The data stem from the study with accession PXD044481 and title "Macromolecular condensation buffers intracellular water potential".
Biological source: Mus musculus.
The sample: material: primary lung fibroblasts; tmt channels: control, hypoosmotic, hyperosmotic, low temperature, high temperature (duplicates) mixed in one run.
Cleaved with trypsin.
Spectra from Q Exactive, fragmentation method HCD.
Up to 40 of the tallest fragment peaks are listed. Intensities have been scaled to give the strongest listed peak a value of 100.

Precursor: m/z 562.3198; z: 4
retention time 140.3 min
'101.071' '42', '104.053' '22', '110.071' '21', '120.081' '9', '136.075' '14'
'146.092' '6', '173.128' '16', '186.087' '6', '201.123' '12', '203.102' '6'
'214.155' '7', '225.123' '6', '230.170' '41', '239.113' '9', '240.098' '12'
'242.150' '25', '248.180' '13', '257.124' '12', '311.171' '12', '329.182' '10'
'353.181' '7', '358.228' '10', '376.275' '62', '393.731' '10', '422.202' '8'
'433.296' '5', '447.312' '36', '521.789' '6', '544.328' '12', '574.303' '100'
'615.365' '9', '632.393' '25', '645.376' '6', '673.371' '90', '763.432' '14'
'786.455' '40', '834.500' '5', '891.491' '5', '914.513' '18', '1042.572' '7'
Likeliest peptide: [TMT6plex]-QTDVLQQLSIQMANAK[TMT6plex] (prob. 99%)
Molecular formula: C91[13C]8H170N24[15N]2O30S
Calculated mass: 2245.2506 Da
Mass error: -0.2 ppm
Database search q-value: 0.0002
Source protein: Cytoplasmic dynein 1 heavy chain 1 (Dync1h1, Q9JHU4)
Location: 1848-1863
Organism: Mus musculus
Ions assigned: 101.07: immonium Q, 104.05: immonium M, 173.13: int. LS-CO, 186.09: int. AN, 201.12: int. LS, 214.16: int. LQ-CO, 230.17: tag ion, 242.15: int. LQ, 257.12: int. QQ, 311.17: int. QLS-H2O, 329.18: int. QLS, 358.23: b1, 376.28: y1, 447.31: y2, 544.33: y3-NH3, 574.30: b3, 615.37: y4-NH3, 632.39: y4, 645.38: a4, 673.37: b4, 763.43: y5, 786.46: b5, 891.49: y6, 914.51: b6, 1042.57: b7